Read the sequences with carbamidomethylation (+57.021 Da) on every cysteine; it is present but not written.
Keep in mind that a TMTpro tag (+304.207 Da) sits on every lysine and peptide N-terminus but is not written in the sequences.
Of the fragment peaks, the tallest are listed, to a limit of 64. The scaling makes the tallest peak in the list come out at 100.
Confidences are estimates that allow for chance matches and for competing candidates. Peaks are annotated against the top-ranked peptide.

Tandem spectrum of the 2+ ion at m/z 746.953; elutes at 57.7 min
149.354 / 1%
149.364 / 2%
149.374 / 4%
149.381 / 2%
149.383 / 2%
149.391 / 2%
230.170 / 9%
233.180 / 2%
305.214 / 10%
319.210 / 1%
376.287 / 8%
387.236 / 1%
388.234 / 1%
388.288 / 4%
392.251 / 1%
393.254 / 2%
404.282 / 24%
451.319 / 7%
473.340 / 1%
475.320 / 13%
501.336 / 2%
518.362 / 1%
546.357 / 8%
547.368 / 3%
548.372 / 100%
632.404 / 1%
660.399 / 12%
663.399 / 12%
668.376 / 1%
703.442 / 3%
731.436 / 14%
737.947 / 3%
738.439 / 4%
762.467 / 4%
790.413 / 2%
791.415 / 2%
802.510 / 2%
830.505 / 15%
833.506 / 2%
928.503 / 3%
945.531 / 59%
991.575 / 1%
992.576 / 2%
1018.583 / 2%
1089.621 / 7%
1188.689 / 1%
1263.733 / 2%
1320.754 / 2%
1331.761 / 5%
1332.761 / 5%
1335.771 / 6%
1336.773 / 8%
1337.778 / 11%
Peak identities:
| m/z | ion |
|---|---|
| 451.319 | y1 +K |
| 548.372 | y2 +P |
| 663.399 | y3 +D |
| 762.467 | y4 +V |
| 833.506 | y5 +A |
| 1018.583 | y7 +AN |
| 1089.621 | y8 +A |
| 404.282 | b1 +V |
| 475.320 | b2 +A |
| 546.357 | b3 +A |
| 660.399 | b4 +N |
| 731.436 | b5 +A |
| 830.505 | b6 +V |
| 945.531 | b7 +D |
| 928.503 | b7-NH3 |
| 376.287 | a1 |
| 518.362 | a3 |
| 632.404 | a4 |
| 703.442 | a5 |
| 802.510 | a6 |
| 737.947 | prec-H2O++ |
| 738.439 | prec-NH3++ |
| 305.214 | tag ion |
Candidates, best first:
1. VAANAVDPK - 99%
Intensity explained: 79% | Cleavages seen: 8 of 8 | Protein match: Cdc42-interacting protein 4 (TRIP10, Q15642) | Observed mass: 1491.891 Da | Stretches of unproven order: none

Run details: Sample species: Homo sapiens. Cell pellets lysed in NP-40 buffer with protease and phosphatase inhibitors; 50 µg protein trypsin-digested, TMTpro labelled, fractionated, and analysed on an Orbitrap Fusion Lumos with MS2 acquisition. Sample details: strain: GSC456; material: glioblastoma stem cells; health: glioblastoma; fraction: 04. The protease used was trypsin. Data were collected with HCD fragmentation on Orbitrap Fusion Lumos.